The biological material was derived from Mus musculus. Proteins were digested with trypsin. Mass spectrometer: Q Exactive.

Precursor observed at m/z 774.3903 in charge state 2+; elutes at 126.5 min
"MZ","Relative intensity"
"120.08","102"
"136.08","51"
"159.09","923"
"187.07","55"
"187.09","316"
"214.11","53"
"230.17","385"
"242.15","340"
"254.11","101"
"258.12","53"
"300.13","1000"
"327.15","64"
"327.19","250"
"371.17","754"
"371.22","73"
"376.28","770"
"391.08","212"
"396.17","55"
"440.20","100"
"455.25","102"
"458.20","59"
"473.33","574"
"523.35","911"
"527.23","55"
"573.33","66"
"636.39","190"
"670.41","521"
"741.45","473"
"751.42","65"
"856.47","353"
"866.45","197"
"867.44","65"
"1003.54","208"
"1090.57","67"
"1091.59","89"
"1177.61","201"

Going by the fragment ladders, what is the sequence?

With a charge of 2+, the precursor at m/z 774.3903 amounts to 1546.766 Da as a neutral molecule.

y fragments, read from the C-terminus, starting with one water and one proton (19.018):
y1 376.28: +357.26 = K(+229.16)
y2 523.35: +147.07 = F
y3 670.41: +147.06 = F
y4 741.45: +71.04 = A
y5 856.47: +115.02 = D
y6 1003.54: +147.07 = F
y7 1090.57: +87.03 = S
y8 1177.61: +87.04 = S
Intact peptide (MH+) less the final y ion: 370.16 = unidentified residues

b ladder, read from the N-terminal end, beginning with a proton (1.007):
b? 300.13: +299.12 = unidentified residues
b? 371.17: +71.04 = A
b? 458.20: +87.03 = S

So far the sequence reads [gap 299.12]ASSFDAFFK(tmt), with masses in place of the unread parts.

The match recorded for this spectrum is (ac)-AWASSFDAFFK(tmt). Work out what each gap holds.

(ac)-AW weighs 299.127, for the gap of 299.12.
Whole peptide: calculated 1546.766 Da, measured 1546.766.

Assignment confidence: secure, 99%
What each peak is: y1 at 376.28, y2 at 523.35, y3 at 670.41, y4 at 741.45, y5 at 856.47, y6 at 1003.54, y7 at 1090.57, y8 at 1177.61, b2 at 300.13, b3 at 371.17, b4 at 458.20, b4-H2O at 440.20, b5-H2O at 527.23, internal-DA at 187.07, internal-WA at 258.12, imm(F) at 120.08, imm(W) at 159.09, cleaved tag at 230.17